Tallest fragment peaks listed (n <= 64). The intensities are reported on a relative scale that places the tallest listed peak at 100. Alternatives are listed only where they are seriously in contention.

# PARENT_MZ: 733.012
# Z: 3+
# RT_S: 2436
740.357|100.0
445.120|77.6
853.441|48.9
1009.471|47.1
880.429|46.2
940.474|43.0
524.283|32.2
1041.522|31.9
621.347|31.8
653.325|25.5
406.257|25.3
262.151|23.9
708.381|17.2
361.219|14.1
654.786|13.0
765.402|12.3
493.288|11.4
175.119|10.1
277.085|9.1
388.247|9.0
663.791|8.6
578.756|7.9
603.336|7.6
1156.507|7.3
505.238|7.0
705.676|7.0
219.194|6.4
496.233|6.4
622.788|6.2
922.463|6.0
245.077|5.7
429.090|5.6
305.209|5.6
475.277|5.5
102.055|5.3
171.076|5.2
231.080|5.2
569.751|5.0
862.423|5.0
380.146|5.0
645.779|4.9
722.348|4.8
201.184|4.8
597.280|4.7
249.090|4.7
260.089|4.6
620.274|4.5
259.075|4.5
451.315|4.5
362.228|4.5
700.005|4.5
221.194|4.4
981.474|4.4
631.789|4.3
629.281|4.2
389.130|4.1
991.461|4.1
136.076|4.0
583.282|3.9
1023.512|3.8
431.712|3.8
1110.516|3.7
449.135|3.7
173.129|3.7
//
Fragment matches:
102.055: immonium E
136.076: immonium Y
175.119: y(1)
231.080: M[+15.9949]T-H2O internal
245.077: DE internal
249.090: M[+15.9949]T internal
259.075: EM[+15.9949]-H2O internal
260.089: SGD internal
262.151: y(2)
277.085: EM[+15.9949] internal
305.209: intact tag
361.219: y(3)
362.228: y(3) iso1
380.146: SEY internal
389.130: SGDE internal
406.257: b(1)
449.135: GDEM[+15.9949] internal
475.277: b(2)-H2O
493.288: b(2)
524.283: y(4)
603.336: b(3)-H2O
621.347: b(3)
653.325: y(5)
708.381: b(4)
722.348: y(6)-H2O
740.357: y(6)
765.402: b(5)
853.441: y(7)
862.423: b(6)-H2O
880.429: b(6)
922.463: y(8)-H2O
940.474: y(8)
981.474: a(7)
991.461: b(7)-H2O
1009.471: b(7)
1023.512: y(9)-H2O
1041.522: y(9)
1156.507: b(8)
Best candidate: [+304.2054]-TSQSGDEM[+15.9949]TSLSEYVSR
ID confidence: 0.99
Modifications: an iTRAQ 8-plex tag on the N-terminus and oxidation on M8; Elemental formula: C82[13C]7H145N24[15N]O37S; Explained intensity: 74%; Bond coverage: 16 of 16; Neutral mass: 2196.014 Da; Termini: one end was not made by the enzyme; Order not shown by the fragments: none

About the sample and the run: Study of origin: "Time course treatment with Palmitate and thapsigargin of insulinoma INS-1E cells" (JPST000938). The material is from Rattus rattus. Conditions of this sample: material: INS-1E insulinoma cells; strain: INS-1E. Digestion enzyme: trypsin. For these measurements the instrument was LTQ Orbitrap Velos and fragmentation was done by HCD.